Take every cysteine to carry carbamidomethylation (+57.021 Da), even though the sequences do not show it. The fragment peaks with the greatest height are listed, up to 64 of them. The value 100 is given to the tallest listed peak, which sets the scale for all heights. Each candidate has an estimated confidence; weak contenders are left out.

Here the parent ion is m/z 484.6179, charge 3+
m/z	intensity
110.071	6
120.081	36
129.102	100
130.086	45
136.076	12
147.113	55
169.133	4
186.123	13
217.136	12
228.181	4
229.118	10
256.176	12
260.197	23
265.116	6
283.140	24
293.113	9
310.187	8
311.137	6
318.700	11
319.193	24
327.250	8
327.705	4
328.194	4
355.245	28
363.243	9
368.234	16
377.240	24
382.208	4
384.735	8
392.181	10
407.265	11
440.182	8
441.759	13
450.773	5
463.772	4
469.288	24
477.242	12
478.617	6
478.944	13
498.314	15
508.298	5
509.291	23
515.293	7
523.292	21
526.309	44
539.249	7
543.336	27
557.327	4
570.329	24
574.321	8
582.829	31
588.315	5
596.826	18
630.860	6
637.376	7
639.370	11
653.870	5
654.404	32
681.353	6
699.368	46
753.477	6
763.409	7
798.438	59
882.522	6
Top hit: RVVNGKVEYFLK (very high, 99%)
Modified residues: none
Elemental formula: C68H110N18O17
Precursor error: +1.5 ppm
Protein's organism: Homo sapiens
Neutral mass: 1450.832 Da
Ion assignments: 120.081: b2-NH3(2+) | 129.102: y1-H2O | 130.086: y1-NH3 | 136.076: imm. Y | 147.113: y1 | 186.123: internal GK | 228.181: a2 | 229.118: internal VE | 256.176: b2 | 260.197: y2 | 265.116: internal EY-CO | 293.113: internal EY | 311.137: internal YF | 318.700: b6-H2O(2+) | 319.193: b6-NH3(2+) | 327.250: a3 | 327.705: b6(2+) | 355.245: b3 | 368.234: b7-H2O(2+) | 377.240: b7(2+) | 392.181: internal VEY | 407.265: y3 | 440.182: internal EYF | 441.759: b8(2+) | 463.772: y7(2+) | 469.288: b4 | 478.617: p-H2O(3+) | 478.944: p-NH3(3+) | 498.314: a5 | 508.298: b5-H2O | 523.292: b9(2+) | 526.309: b5 | 539.249: internal VEYF | 570.329: y4 | 588.315: b10-NH3(2+) | 596.826: b10(2+) | 637.376: b6-NH3 | 639.370: y11-H2O(2+) | 654.404: b6 | 681.353: y5-H2O | 699.368: y5 | 753.477: b7 | 798.438: y6 | 882.522: b8

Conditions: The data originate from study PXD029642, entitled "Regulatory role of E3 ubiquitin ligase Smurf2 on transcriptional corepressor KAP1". Organism of origin: Homo sapiens. Sample details: strain: HEK293T; material: cells; genotype: FLAG-KAP1 overexpression. Proteins were digested with trypsin. Peptides were fragmented with HCD and the spectra were recorded on Q Exactive.